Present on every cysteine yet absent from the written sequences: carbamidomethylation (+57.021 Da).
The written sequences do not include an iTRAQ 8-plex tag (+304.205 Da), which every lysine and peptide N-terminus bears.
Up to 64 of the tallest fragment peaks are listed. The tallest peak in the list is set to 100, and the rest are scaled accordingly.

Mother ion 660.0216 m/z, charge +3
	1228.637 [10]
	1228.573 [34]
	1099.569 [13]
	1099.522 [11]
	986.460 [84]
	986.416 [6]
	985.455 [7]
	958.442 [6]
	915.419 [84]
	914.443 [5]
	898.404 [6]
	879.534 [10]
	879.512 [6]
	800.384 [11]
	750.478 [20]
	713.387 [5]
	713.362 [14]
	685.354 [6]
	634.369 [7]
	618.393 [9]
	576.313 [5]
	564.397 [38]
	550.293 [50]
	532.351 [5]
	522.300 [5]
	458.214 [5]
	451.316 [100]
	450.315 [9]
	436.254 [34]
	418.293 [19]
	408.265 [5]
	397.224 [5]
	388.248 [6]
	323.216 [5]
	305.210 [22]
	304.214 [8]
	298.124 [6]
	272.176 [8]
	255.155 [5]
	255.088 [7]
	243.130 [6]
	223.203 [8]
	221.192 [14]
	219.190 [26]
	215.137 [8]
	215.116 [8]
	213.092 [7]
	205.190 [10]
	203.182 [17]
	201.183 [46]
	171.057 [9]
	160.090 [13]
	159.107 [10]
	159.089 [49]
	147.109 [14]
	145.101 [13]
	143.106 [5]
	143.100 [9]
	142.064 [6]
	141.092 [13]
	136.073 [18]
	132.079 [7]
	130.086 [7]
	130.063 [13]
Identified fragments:
y1 +K	451.316
y2 +L	564.397
y3 +W	750.478
y4 +E	879.534
b1 +M	436.254
b2 +N	550.293
b3 +Y	713.362
b4 +S	800.384
b5 +D	915.419
b6 +A	986.460
b7 +I	1099.522
b8 +E	1228.573
b5-NH3	898.404
a1	408.265
a2	522.300
a3	685.354
IE-CO internal	215.137
IE internal	243.130
imm. Y	136.073
imm. W	159.089
cleaved tag	305.210
First choice: MNYSDAIEWLK
Confidence in the match: very strong, 99%
Modified residues: only the fixed ones; Chemical formula: C76[13C]14H140N20[15N]2O25S; Monoisotopic mass: 1977.0491 Da; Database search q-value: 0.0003; Source protein: Asparagine--tRNA ligase, cytoplasmic (Nars1, Q8BP47); Measured neutral mass: 1977.043 Da

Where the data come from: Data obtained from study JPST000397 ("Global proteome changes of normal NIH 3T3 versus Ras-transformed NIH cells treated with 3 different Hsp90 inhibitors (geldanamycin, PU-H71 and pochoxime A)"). Sampled organism(s): Mus musculus. Sample conditions: material: cultured fibroblast cells; time: 24 h treatment; medium: DMEM with 10% fetal bovine serum; mixed in run: normal NIH-3T3 and Ras-transformed NIH-3T3 cells treated with vehicle (DMSO), geldanamycin, PU-H71 or pochoxime A. Protease: trypsin. Acquisition instrument: TripleTOF 5600.